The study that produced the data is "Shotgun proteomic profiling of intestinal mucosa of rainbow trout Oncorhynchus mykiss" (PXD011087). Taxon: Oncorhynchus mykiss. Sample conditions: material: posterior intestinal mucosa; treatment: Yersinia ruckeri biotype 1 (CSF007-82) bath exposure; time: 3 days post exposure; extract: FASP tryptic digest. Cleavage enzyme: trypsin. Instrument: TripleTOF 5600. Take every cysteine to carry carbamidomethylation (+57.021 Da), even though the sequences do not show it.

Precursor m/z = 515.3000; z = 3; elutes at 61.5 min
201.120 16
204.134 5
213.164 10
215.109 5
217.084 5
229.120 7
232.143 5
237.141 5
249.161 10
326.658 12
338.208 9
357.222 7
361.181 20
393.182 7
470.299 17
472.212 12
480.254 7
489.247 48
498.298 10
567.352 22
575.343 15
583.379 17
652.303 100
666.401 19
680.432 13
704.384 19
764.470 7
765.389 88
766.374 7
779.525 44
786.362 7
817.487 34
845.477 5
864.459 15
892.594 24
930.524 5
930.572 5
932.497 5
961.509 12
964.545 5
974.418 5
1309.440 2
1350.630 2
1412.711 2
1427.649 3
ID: LKDLIPVLYQEGR
How sure: secure
PTMs: none; Calculated monoisotopic mass: 1542.8770 Da; Explained intensity: 56%; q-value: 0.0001
Annotated peaks: internal-DL at 229.120, y2+ at 232.143, y5++ at 326.658, y3+ at 361.181, b4+ at 470.299, y4-NH3+ at 472.212, y4+ at 489.247, b5+ at 583.379, y5+ at 652.303, b6+ at 680.432, y6+ at 765.389, y7+ at 864.459, b8+ at 892.594, y8+ at 961.509